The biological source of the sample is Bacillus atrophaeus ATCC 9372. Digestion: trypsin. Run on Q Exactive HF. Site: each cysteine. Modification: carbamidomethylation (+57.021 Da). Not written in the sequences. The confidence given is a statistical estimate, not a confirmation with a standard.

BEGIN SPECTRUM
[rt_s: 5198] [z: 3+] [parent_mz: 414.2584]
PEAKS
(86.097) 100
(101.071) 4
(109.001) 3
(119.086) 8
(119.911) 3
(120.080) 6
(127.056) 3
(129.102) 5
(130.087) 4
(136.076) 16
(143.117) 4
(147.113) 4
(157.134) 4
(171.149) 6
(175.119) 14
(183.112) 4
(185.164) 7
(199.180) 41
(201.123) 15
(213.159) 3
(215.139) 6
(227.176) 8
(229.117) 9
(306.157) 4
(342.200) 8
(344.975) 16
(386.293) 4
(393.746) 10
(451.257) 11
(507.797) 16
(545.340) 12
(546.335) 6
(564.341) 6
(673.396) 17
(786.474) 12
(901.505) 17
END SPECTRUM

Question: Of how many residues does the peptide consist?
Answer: A total of 10 residues.

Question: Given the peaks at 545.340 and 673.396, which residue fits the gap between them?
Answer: Subtraction gives 128.056, which matches the residue mass of glutamine (Q) (128.059).

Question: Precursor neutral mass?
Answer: Neutral mass: 1239.753 Da; formula: (m/z − 1.00728) × 3.

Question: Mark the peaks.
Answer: 86.10 -> imm. L/I | 199.18 -> a2 | 673.40 -> y5 | 901.51 -> y7 | 507.80 -> y8(2+) | 201.12 -> internal-LD-CO | 175.12 -> y1 | 786.47 -> y6 | 545.34 -> y4 | 451.26 -> y7(2+) | 393.75 -> y6(2+) | 229.12 -> internal-LD | 227.18 -> b2 | 342.20 -> internal-LLD | 564.34 -> y9(2+) | 101.07 -> imm. Q

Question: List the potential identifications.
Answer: ILLDLQELKR
Probability correct: 99%
Alternatives: none

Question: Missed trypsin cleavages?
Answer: 1 in total, after K9.

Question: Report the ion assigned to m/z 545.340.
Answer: m/z 545.340, ion y4, the last 4 residues (ELKR), charge 1+.

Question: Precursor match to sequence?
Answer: Theoretical m/z 414.2590; mass error -1.4 ppm.